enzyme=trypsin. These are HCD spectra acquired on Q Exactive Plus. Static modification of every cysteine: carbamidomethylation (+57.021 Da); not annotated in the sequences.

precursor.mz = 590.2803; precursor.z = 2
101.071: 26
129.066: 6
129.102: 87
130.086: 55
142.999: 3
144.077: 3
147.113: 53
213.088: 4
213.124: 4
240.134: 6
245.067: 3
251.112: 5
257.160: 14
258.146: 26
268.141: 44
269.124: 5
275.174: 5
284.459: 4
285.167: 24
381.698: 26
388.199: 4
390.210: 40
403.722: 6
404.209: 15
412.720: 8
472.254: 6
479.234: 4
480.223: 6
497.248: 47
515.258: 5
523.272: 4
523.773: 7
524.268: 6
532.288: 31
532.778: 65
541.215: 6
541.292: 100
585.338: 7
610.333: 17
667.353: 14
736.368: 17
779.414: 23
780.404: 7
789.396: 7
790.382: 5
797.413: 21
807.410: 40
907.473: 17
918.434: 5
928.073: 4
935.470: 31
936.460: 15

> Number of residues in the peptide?
Peptide length = 10 residues.

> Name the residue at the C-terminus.
K (lysine).

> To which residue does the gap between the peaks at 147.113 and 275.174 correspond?
The interval measures 128.061 and matches glutamine (Q), residue mass 128.059.

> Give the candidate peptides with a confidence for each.
QRPDLGS(+79.97)AQK 99%

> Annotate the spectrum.
| m/z | ion |
|---|---|
| 147.113 | y1 |
| 275.174 | y2 |
| 285.167 | b2 |
| 497.248 | b4 |
| 610.333 | b5 |
| 667.353 | b6 |
| 129.102 | y1-H2O |
| 130.086 | y1-NH3 |
| 257.160 | y2-H2O |
| 258.146 | y2-NH3 |
| 472.254 | y5-H3PO4 |
| 585.338 | y6-H3PO4 |
| 797.413 | y8-H3PO4 |
| 268.141 | b2-NH3 |
| 479.234 | b4-H2O |
| 480.223 | b4-NH3 |
| 807.410 | b8-H3PO4 |
| 404.209 | b8-H3PO4^2 |
| 935.470 | b9-H3PO4 |
| 101.071 | a1 |
| 541.292 | precursor-H3PO4^2 |
| 213.088 | internal PD |

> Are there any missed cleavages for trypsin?
There are none.